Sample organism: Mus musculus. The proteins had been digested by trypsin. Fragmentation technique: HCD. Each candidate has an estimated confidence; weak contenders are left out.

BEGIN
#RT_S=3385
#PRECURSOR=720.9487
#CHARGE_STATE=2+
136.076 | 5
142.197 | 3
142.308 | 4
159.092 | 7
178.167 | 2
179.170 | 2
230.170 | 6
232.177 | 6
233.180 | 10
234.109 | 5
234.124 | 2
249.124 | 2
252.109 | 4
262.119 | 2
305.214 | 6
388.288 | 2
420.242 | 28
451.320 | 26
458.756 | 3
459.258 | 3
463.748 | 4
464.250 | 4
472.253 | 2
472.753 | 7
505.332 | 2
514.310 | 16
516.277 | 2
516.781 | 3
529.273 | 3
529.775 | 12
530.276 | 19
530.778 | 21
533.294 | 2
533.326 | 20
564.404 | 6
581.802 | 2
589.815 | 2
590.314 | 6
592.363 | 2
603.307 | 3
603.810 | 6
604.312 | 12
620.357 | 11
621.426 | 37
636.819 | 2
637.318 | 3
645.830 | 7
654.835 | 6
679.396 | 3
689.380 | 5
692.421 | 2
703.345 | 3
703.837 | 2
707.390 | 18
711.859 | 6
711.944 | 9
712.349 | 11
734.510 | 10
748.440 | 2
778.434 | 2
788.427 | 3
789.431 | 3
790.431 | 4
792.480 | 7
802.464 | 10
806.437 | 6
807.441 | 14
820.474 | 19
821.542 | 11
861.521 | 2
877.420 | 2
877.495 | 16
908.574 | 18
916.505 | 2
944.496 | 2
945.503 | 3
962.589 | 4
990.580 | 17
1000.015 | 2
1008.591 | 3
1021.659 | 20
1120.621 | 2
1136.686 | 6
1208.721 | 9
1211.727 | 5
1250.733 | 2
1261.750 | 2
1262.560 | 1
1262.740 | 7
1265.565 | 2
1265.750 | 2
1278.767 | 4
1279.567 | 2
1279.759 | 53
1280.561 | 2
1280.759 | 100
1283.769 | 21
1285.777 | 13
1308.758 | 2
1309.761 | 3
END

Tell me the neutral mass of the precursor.
That works out to 1439.883 Da: (m/z − 1.00728) × 2.

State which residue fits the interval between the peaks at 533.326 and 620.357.
The difference is 87.031, which corresponds to serine (S), residue mass 87.032.

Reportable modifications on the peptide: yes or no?
Yes. Modification(s): a TMTpro tag on the N-terminus and a TMTpro tag on K8.

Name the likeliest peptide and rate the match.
{"[+304.2071]-DISSIGLK[+304.2071]": "almost certain"}

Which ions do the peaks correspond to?
305.214 = cleaved tag; 420.242 = b1; 451.320 = y1; 505.332 = a2; 533.326 = b2; 564.404 = y2; 592.363 = a3; 620.357 = b3; 621.426 = y3; 679.396 = a4; 689.380 = b4-H2O; 707.390 = b4; 711.944 = precursor-H2O^2; 734.510 = y4; 792.480 = a5; 802.464 = b5-H2O; 820.474 = b5; 821.542 = y5; 877.495 = b6; 908.574 = y6; 962.589 = a7; 990.580 = b7; 1021.659 = y7

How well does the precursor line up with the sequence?
Taking 720.9495 as the calculated m/z, the error equals -1.1 ppm.

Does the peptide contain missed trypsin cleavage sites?
No site was missed.